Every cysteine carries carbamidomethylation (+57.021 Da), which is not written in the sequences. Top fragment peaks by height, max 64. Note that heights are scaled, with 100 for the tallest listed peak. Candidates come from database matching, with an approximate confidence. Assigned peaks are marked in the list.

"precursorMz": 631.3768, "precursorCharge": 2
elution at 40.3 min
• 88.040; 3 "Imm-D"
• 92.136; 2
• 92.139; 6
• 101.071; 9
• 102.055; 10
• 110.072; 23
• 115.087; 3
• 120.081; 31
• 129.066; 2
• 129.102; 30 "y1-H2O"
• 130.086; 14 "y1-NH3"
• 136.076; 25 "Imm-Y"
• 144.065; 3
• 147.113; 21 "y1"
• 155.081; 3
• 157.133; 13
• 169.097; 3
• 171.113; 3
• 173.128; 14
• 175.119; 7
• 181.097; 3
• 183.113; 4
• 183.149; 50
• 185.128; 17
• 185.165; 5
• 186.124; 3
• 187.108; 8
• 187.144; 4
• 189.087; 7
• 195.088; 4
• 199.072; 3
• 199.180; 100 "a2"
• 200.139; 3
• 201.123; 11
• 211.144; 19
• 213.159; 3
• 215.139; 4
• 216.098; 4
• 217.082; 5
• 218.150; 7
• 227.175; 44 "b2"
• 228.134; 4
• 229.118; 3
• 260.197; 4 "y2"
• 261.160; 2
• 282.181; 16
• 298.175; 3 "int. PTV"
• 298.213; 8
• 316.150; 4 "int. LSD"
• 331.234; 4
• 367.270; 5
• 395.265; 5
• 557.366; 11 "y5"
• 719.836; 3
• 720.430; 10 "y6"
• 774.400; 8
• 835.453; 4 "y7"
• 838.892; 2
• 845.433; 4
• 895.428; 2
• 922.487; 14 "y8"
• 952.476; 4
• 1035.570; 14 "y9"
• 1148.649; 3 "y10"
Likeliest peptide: ILLSDYPTVLK
P(correct): 99%
Formula: C60H100N12O17 | Explained intensity: 46% | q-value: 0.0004 | Measured neutral mass: 1260.739 Da | Stretches of unproven order: P7-V9

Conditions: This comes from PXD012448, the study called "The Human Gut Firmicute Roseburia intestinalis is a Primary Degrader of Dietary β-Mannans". Taxon: Roseburia intestinalis L1-82. Sample details: strain: L1-82; genome: PRJNA30005; medium: YCFA with 0.5% acetylated galactoglucomannan; time: mid-exponential phase. Digest: trypsin. Setup: Q Exactive, HCD.